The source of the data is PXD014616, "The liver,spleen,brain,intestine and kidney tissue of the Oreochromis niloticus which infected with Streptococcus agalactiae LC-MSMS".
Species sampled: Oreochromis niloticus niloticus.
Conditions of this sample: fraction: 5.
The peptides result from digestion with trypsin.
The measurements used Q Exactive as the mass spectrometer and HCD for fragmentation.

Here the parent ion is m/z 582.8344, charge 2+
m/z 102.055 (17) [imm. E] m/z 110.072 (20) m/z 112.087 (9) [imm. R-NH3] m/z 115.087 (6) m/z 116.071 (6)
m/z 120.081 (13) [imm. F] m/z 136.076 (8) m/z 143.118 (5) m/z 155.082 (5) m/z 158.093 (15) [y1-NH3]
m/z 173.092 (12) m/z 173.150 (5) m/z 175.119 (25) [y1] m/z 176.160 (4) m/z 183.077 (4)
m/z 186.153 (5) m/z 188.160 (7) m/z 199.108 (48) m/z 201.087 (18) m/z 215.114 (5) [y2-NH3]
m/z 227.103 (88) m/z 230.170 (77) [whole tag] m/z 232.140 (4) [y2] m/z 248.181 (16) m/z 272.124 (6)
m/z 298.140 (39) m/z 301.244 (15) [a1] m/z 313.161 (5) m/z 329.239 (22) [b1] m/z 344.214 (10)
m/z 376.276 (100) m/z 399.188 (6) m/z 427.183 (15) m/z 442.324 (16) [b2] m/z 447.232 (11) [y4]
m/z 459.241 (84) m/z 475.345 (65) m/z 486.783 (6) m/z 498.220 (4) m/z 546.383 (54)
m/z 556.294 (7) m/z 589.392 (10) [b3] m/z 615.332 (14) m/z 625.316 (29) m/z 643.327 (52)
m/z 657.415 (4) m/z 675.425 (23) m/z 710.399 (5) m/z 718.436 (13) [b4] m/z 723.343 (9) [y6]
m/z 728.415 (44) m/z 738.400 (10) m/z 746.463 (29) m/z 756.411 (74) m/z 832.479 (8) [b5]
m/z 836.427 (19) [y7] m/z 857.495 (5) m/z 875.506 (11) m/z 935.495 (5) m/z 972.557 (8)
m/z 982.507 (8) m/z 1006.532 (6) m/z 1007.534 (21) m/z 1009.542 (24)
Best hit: [TMT6plex]-VLFENTGR
Assignment confidence: 0.90
Other candidates: none found
Modifications: a TMT 6/10/11-plex tag on the N-terminus; Chemical formula: C49[13C]4H86N13[15N]O15; Precursor mass error: +3.5 ppm; Share of listed intensity explained: 22%; Backbone bonds with an ion: 7 of 7; Species: Oreochromis niloticus